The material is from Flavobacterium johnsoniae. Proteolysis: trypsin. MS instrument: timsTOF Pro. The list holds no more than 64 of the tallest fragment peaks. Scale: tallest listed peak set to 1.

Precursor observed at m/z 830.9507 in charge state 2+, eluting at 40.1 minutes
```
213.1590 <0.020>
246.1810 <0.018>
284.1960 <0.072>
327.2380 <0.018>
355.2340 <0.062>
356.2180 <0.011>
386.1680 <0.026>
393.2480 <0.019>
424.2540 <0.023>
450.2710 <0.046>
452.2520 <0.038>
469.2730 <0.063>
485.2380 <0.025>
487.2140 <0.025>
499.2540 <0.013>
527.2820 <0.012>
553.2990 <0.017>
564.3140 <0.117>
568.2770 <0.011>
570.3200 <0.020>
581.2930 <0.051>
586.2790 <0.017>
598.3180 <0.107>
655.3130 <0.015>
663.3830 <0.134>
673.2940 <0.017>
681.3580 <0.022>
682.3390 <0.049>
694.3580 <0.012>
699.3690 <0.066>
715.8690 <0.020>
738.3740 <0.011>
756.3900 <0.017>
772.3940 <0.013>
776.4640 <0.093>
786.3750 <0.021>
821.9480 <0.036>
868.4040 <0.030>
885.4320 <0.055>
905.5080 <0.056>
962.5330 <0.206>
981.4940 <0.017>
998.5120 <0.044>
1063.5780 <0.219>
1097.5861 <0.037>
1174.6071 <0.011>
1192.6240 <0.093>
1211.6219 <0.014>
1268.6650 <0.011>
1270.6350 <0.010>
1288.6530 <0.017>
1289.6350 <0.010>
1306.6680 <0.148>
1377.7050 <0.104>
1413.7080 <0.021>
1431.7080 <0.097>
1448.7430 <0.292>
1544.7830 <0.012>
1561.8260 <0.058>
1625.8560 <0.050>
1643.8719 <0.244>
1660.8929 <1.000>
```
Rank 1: VIAANETGEIVNGFVK (confidence 99%)
Modified residues: none
Molecular formula: C74H121N19O24
Error: +2.2 ppm
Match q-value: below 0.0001
Precursor neutral mass: 1659.887 Da
Peak identities: 213.1590 [b2+], 246.1810 [y2+], 284.1960 [b3+], 327.2380 [a4+], 355.2340 [b4+], 386.1680 [int. AANE], 393.2480 [y3+], 450.2710 [y4+], 452.2520 [b5-NH3+], 469.2730 [b5+], 564.3140 [y5+], 581.2930 [b6-NH3+], 598.3180 [b6+], 663.3830 [y6+], 681.3580 [b7-H2O+], 682.3390 [b7-NH3+], 699.3690 [b7+], 715.8690 [y14-H2O++], 738.3740 [b8-H2O+], 756.3900 [b8+], 776.4640 [y7+], 821.9480 [precursor-H2O++], 868.4040 [b9-NH3+], 885.4320 [b9+], 905.5080 [y8+], 962.5330 [y9+], 981.4940 [b10-NH3+], 998.5120 [b10+], 1063.5780 [y10+], 1097.5861 [b11+], 1174.6071 [y11-H2O+], 1192.6240 [y11+], 1211.6219 [b12+], 1268.6650 [b13+], 1288.6530 [y12-H2O+], 1289.6350 [y12-NH3+], 1306.6680 [y12+], 1377.7050 [y13+], 1431.7080 [y14-NH3+], 1448.7430 [y14+], 1544.7830 [y15-NH3+], 1561.8260 [y15+], 1660.8929 [precursor+]